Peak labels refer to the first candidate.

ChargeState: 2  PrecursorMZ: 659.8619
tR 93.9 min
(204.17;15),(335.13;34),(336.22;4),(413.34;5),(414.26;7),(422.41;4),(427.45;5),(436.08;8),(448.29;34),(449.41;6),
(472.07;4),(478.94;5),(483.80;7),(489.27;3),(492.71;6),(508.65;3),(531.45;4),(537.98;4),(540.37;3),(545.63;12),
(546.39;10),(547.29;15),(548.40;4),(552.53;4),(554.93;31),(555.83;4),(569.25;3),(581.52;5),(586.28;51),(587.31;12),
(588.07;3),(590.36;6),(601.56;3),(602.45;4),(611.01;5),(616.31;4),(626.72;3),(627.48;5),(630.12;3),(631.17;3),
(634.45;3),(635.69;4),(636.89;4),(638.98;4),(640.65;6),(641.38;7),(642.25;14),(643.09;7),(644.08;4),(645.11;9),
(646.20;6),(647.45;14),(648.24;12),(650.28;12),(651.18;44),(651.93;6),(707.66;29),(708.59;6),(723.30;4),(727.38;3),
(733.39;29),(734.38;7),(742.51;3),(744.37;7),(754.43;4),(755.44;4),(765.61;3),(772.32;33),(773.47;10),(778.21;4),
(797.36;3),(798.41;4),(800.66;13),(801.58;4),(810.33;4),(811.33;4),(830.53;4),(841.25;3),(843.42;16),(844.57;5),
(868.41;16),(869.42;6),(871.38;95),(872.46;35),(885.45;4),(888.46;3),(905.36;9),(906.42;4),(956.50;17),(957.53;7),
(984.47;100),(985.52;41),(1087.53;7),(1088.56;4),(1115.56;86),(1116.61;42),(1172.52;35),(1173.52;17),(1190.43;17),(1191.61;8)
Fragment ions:
204.17 → y2 +GK
335.13 → y3 +M
448.29 → y4 +L
547.29 → y5 +V
733.39 → y7 +SV
905.36 → y9 +GD
414.26 → b4
586.28 → b6 +GD
772.32 → b8 +SV
871.38 → b9 +V
984.47 → b10 +L
1115.56 → b11 +M
1172.52 → b12 +G
888.46 → y9-NH3
569.25 → b6-NH3
754.43 → b8-H2O
744.37 → a8
843.42 → a9
956.50 → a10
1087.53 → a11
651.18 → p-H2O++
449.41 → y4 13C
548.40 → y5 13C
587.31 → b6 13C
734.38 → y7 13C
773.47 → b8 13C
872.46 → b9 13C
906.42 → y9 13C
985.52 → b10 13C
1116.61 → b11 13C
1173.52 → b12 13C
Rank 1: SGLRGDSVVLMGK
Match confidence: firm, 99%
Modified residues: none
Elemental formula: C55H99N17O18S
Calculated mass: 1317.7075 Da
Error: +1.3 ppm
Matched intensity: 65%
Bonds covered: 7 of 12
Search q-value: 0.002
Order taken from the database: S1-R4, G5-D6, S7-V8

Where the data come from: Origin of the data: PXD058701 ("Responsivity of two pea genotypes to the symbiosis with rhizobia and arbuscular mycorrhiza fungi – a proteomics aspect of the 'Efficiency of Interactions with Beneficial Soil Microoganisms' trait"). Sample from Lathyrus oleraceus. The peptides come from proteins digested with trypsin. Run on LTQ Orbitrap, fragmented with CID. MS2 resolution: low (0.5 m/z tolerance).